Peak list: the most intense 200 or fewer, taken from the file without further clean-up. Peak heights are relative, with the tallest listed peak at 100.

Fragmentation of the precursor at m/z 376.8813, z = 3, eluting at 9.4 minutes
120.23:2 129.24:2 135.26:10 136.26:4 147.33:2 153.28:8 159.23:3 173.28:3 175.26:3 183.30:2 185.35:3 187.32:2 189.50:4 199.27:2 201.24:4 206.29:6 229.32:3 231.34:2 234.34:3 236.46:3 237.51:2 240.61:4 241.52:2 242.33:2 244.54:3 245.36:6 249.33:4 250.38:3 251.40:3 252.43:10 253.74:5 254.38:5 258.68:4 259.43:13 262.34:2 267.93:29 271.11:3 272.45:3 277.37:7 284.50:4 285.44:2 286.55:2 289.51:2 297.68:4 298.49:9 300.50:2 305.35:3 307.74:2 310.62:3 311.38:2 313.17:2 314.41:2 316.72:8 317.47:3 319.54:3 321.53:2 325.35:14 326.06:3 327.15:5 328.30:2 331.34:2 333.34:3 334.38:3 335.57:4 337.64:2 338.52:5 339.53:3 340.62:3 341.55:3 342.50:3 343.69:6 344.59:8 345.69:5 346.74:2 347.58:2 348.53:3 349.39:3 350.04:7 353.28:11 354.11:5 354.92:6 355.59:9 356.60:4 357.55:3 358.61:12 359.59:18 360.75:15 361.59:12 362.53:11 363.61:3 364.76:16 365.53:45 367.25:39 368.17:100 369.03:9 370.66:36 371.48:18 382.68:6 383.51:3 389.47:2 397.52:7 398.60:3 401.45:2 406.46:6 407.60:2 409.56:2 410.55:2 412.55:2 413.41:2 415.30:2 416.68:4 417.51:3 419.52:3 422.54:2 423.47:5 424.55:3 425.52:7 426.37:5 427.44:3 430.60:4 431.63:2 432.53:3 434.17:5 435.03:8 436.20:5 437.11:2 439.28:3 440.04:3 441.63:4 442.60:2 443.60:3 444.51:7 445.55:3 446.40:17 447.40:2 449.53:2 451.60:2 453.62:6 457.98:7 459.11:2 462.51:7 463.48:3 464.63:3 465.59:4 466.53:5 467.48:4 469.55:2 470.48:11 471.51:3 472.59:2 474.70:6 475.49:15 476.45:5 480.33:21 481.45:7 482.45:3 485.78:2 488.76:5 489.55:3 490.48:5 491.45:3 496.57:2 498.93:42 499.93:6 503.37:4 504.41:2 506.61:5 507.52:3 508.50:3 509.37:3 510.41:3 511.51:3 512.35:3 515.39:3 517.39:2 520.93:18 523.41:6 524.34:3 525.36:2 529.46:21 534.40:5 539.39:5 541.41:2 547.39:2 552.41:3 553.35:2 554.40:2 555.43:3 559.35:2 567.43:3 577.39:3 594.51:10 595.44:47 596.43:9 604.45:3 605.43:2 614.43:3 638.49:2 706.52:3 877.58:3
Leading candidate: AK[+6.0201]EAQDDLVK[+6.0201] (confident, 99%)
PTMs: a heavy SILAC label on K2 and a heavy SILAC label on K10
Protein's organism: Homo sapiens
Fragment assignments: y1-18 135.26; y1 153.28; y2 252.43; b5(2+) 267.93; y5(2+) 298.49; b6(2+) 325.35; y3 365.53; y4 480.33; y4 iso1 481.45; y9(2+) 529.46; y5 595.44; y5 iso1 596.43; b8 877.58

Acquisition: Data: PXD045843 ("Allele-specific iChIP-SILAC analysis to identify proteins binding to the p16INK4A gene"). Source organism: Homo sapiens. SILAC heavy/light cells mixed, anti-FLAG iChIP, short SDS-PAGE cut into 6 gel pieces, in-gel trypsin digestion; nano-LC C18 reversed phase on LTQ Orbitrap Velos. Experimental condition: strain: HCT116; material: cells; treatment: anti-FLAG immunoprecipitation (iChIP of p16INK4A locus). enzyme=trypsin. Measured on LTQ Orbitrap Velos (CID). MS2 resolution: low (0.5 m/z tolerance).